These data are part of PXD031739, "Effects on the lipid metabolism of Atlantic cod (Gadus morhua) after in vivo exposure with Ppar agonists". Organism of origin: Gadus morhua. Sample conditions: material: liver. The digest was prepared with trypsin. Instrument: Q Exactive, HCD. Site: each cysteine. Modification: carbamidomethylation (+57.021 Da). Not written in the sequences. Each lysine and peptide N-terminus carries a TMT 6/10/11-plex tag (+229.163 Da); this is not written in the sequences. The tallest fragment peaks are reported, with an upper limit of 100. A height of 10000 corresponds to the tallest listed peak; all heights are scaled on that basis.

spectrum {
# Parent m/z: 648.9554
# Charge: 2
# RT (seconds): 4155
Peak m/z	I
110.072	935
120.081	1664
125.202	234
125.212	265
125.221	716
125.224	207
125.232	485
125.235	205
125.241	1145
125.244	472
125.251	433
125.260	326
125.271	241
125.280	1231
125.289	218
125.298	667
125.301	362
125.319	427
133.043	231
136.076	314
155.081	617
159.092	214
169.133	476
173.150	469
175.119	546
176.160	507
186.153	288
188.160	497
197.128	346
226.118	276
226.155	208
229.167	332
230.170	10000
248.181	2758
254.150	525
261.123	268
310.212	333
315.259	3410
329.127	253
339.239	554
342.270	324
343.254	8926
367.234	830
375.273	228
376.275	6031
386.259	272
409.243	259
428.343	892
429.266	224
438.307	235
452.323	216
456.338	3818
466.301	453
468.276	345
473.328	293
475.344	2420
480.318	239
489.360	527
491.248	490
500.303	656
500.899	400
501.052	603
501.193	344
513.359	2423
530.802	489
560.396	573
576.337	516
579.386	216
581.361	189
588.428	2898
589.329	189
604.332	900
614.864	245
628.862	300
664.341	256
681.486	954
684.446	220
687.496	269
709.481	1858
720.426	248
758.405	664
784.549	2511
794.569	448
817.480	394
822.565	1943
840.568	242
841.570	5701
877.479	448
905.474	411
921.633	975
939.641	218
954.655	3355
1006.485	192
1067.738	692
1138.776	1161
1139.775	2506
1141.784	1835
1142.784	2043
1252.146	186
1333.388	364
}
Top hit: LIGPVLVK (0.99)
Mods: only the fixed ones
Calculated monoisotopic mass: 1295.8946 Da
Error: +1.2 ppm
Matched intensity: 61%
Cleavages seen: 7 of 7
Source protein: Prefoldin subunit 6 (pfdn6, A0A8C5FT45)
Location: 59-66
Species: Gadus morhua
Stretches of unproven order: none
Annotation: 155.081 -> internal GP, 169.133 -> internal PV-CO, 197.128 -> internal PV, 230.170 -> intact tag, 254.150 -> internal GPV, 310.212 -> internal PVL, 315.259 -> a1, 343.254 -> b1, 367.234 -> internal IGPV, 376.275 -> y1, 428.343 -> a2, 456.338 -> b2, 475.344 -> y2, 513.359 -> b3, 588.428 -> y3, 681.486 -> a5, 687.496 -> y4, 709.481 -> b5, 784.549 -> y5, 794.569 -> a6, 822.565 -> b6, 841.570 -> y6, 921.633 -> b7, 954.655 -> y7